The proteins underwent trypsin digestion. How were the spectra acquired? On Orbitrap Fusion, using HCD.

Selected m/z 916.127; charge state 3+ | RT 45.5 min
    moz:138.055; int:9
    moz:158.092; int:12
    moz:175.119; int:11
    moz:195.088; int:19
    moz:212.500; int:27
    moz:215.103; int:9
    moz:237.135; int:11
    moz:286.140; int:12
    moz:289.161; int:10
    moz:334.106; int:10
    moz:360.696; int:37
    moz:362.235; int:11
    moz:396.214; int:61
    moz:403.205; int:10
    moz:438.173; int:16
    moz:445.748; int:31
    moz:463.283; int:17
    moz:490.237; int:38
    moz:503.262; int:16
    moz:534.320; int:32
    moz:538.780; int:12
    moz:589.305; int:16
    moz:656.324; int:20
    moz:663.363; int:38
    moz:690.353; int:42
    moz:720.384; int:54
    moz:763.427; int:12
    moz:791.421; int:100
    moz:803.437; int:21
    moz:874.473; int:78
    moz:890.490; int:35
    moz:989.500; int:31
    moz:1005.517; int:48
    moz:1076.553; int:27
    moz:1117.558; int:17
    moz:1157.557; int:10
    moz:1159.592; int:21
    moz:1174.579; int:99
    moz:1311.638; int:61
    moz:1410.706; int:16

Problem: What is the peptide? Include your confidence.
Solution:
1. [+304.2071]-GTAEGAVDAM[+15.9949]LVHGQDAITVSNGGR, probability 0.99

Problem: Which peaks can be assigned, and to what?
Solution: 175.119 is y1 +R | 289.161 is y3 +GG | 403.205 is y4 +N | 490.237 is y5 +S | 589.305 is y6 +V | 690.353 is y7 +T | 803.437 is y8 +I | 874.473 is y9 +A | 989.500 is y10 +D | 1117.558 is y11 +Q | 1174.579 is y12 +G | 1311.638 is y13 +H | 656.324 is y13++ | 1410.706 is y14 +V | 362.235 is b1 +[+304.2071]-G | 463.283 is b2 +T | 534.320 is b3 +A | 663.363 is b4 +E | 720.384 is b5 +G | 791.421 is b6 +A | 890.490 is b7 +V | 1005.517 is b8 +D | 1076.553 is b9 +A | 158.092 is y1-NH3 | 1157.557 is y12-NH3 | 1159.592 is b10-CH4SO | 763.427 is a6 | 195.088 is internal-HG | 215.103 is internal-VD | 237.135 is internal-VH | 286.140 is internal-AVD | 334.106 is internal-DAM[+15.9949] | 438.173 is internal-HGQD

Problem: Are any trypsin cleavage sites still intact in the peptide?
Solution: None.

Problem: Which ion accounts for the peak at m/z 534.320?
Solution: m/z 534.320 is due to b3, that is, the first 3 residues (GTA), charge 1+.

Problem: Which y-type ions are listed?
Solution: y1, y3, y4, y5, y6, y7, y8, y9, y10, y11, y12, y13 and y14.